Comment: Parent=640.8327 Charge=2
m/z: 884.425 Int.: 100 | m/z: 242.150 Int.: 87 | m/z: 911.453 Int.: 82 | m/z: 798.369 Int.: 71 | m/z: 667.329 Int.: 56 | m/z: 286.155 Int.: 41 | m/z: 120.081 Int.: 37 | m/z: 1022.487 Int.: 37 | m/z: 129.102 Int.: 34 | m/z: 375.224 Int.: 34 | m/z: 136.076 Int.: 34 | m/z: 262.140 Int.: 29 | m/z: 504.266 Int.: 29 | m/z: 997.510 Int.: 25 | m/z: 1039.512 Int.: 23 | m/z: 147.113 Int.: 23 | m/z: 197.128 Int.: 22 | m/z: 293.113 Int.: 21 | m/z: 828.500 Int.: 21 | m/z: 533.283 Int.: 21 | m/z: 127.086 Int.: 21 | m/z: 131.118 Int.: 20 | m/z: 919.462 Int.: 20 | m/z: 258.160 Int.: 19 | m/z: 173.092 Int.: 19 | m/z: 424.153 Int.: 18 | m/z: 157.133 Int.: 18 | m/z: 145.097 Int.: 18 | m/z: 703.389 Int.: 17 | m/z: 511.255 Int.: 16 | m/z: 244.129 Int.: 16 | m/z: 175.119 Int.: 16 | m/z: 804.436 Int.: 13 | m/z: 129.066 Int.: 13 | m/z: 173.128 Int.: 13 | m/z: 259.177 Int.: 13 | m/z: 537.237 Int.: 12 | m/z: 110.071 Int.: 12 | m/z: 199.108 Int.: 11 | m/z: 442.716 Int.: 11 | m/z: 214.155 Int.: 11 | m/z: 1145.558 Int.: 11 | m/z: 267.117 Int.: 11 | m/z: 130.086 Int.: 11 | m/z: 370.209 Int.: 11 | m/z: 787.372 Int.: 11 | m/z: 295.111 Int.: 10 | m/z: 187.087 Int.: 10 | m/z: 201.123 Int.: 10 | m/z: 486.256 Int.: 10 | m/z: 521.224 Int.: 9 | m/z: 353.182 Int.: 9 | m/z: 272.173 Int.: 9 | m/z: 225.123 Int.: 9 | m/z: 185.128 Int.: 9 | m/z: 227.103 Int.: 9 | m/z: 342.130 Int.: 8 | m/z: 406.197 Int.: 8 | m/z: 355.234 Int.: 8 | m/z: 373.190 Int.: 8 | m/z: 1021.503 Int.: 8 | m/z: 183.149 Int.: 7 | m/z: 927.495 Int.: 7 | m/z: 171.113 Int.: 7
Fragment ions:
| m/z | ion |
|---|---|
| 129.07 | b2 |
| 129.10 | y1-H2O |
| 130.09 | y1-NH3 |
| 136.08 | imm. Y |
| 147.11 | y1 |
| 157.13 | int(AL-CO) |
| 185.13 | int(AL) |
| 214.16 | a3 |
| 242.15 | b3 |
| 244.13 | y2-H2O |
| 262.14 | y2 |
| 267.12 | int(MY-CO) |
| 293.11 | int(YE) |
| 295.11 | int(MY) |
| 353.18 | b4-NH3 |
| 355.23 | int(LQL) |
| 370.21 | b4 |
| 373.19 | int(QLM) |
| 375.22 | y3 |
| 406.20 | int(YEL) |
| 424.15 | int(MYE) |
| 486.26 | y4-H2O |
| 504.27 | y4 |
| 511.26 | y8-H2O^2+ |
| 521.22 | int(YELD) |
| 537.24 | int(LMYE) |
| 667.33 | y5 |
| 798.37 | y6 |
| 911.45 | y7 |
| 1021.50 | y8-H2O |
| 1022.49 | y8-NH3 |
| 1039.51 | y8 |
Best candidate: GALQLMYELDK - confident, 99%
Mods: none
Molecular formula: C57H93N13O18S
Monoisotopic mass: 1279.6482 Da
Explained intensity: 57%
Backbone bonds with an ion: 9 of 10

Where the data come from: Enzyme used for proteolysis: trypsin. The spectra come from Orbitrap Exploris 480, and fragmentation was by HCD.